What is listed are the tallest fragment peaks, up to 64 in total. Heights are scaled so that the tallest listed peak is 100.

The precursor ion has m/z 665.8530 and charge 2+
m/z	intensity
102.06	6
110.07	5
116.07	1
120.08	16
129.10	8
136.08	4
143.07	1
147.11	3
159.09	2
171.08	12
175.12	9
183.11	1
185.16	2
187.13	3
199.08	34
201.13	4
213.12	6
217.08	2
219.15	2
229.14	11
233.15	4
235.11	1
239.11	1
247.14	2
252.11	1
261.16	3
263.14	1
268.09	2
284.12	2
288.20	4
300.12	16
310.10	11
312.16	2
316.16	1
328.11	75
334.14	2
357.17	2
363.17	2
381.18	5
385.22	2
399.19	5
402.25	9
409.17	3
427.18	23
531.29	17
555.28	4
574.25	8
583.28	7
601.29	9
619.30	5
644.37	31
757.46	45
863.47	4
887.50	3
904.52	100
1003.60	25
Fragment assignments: 175.12 (y1), 288.20 (y2), 402.25 (y3), 531.29 (y4), 644.37 (y5), 757.46 (y6), 904.52 (y7), 1003.60 (y8), 328.11 (b3), 427.18 (b4), 574.25 (b5), 385.22 (y3-NH3), 887.50 (y7-NH3), 310.10 (b3-H2O), 409.17 (b4-H2O), 300.12 (a3), 399.19 (a4), 247.14 (VF internal), 261.16 (FL internal), 102.06 (immonium E), 120.08 (immonium F)
Leading candidate: [Delta:H(2)C(2)]-DGEVFLLENLR - 85%
Monoisotopic mass: 1329.6929 Da
Precursor error: -1.1 ppm
Share of listed intensity explained: 72%
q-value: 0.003
Measured neutral mass: 1329.691 Da

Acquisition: Cleavage enzyme: trypsin.